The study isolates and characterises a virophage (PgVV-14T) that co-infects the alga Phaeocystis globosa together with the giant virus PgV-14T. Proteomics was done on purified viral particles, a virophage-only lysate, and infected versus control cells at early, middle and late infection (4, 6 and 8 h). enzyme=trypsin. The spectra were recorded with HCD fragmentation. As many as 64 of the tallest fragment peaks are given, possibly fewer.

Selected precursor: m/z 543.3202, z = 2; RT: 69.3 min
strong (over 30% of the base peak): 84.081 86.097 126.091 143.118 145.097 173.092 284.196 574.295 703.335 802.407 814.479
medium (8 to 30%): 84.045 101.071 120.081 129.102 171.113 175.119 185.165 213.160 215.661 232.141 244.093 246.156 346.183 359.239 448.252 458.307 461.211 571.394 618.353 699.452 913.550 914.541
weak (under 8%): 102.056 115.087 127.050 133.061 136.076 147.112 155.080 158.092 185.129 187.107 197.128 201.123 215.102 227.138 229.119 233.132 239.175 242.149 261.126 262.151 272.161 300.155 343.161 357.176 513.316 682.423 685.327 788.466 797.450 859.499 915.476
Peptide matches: {"TAVDQLVLAR": 0.99}
Monoisotopic mass: 1084.6241 Da; Error: +1.6 ppm; Bond coverage: 8 of 9; Protein match: Uncharacterized protein (PANT1444_LOCUS13230, A0A7S0EV94); Observed mass: 1084.626 Da; Order not shown by the fragments: T1-A2
Fragment assignments: 175.119 y1 | 246.156 y2 | 359.239 y3 | 458.307 y4 | 571.394 y5 | 699.452 y6 | 814.479 y7 | 913.550 y8 | 173.092 b2 | 272.161 b3 | 158.092 y1-NH3 | 682.423 y6-NH3 | 797.450 y7-NH3 | 155.080 b2-H2O | 145.097 a2 | 143.118 int AV-CO | 171.113 int AV | 185.129 int LA | 185.165 int LV-CO | 187.107 int VD-CO | 213.160 int LV | 215.102 int VD | 242.149 int QL | 244.093 int DQ | 284.196 int VLA | 343.161 int VDQ | 357.176 int DQL | 84.045 immonium Q-NH3 | 86.097 immonium L/I | 101.071 immonium Q